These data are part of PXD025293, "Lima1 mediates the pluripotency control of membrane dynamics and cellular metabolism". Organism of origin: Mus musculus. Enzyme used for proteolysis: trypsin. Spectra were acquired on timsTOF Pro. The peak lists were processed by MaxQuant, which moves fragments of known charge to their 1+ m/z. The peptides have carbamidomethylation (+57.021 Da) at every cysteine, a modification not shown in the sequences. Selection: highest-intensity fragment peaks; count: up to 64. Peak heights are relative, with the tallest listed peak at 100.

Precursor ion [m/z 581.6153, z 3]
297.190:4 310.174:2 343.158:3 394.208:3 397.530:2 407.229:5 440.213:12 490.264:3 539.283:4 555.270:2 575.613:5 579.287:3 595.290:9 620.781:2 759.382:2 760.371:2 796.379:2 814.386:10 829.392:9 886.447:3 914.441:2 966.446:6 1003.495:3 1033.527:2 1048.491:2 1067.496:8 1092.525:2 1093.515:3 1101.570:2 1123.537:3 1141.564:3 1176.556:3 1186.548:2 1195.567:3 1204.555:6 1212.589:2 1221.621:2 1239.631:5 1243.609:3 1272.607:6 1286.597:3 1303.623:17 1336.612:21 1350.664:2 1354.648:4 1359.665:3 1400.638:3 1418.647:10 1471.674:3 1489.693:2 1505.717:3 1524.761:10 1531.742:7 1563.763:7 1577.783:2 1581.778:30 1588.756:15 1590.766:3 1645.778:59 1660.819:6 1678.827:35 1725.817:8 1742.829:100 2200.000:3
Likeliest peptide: PGGIDVHTHFQM[Oxidation]PYK
Conf.: 99%
Modified residues: oxidation on M12
Elemental formula: C79H115N21O22S
Calculated monoisotopic mass: 1741.8246 Da
Matched intensity: 75%
Bonds covered: 12 of 14
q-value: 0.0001
Organism: Mus musculus
Observed mass: 1741.824 Da
Order not shown by the fragments: F10-Q11, Y14-K15
Fragment ions:
297.190 4 ?
310.174 2 y2
343.158 3 int. GGID
394.208 3 ?
397.530 2 ?
407.229 5 y3
440.213 12 b5
490.264 3 y4-CH4SO
539.283 4 b6
555.270 2 ?
575.613 5 precursor-H2O 3+
579.287 3 ?
595.290 9 b11 2+
620.781 2 ?
759.382 2 b8-H2O
760.371 2 ?
796.379 2 ?
814.386 10 y14-H2O 2+
829.392 9 y6
886.447 3 a9
914.441 2 b9
966.446 6 y7
1003.495 3 y8-CH4SO
1033.527 2 ?
1048.491 2 ?
1067.496 8 y8
1092.525 2 ?
1093.515 3 ?
1101.570 2 ?
1123.537 3 ?
1141.564 3 ?
1176.556 3 ?
1186.548 2 y9-H2O
1195.567 3 ?
1204.555 6 y9
1212.589 2 ?
1221.621 2 ?
1239.631 5 y10-CH4SO
1243.609 3 ?
1272.607 6 b12-CH4SO
1286.597 3 y10-NH3
1303.623 17 y10
1336.612 21 b12
1350.664 2 ?
1354.648 4 y11-CH4SO
1359.665 3 ?
1400.638 3 y11-H2O
1418.647 10 y11
1471.674 3 ?
1489.693 2 ?
1505.717 3 ?
1524.761 10 y13-CH4SO
1531.742 7 y12
1563.763 7 ?
1577.783 2 ?
1581.778 30 y14-CH4SO
1588.756 15 y13
1590.766 3 ?
1645.778 59 y14
1660.819 6 ?
1678.827 35 ?
1725.817 8 ?
1742.829 100 precursor
2200.000 3 ?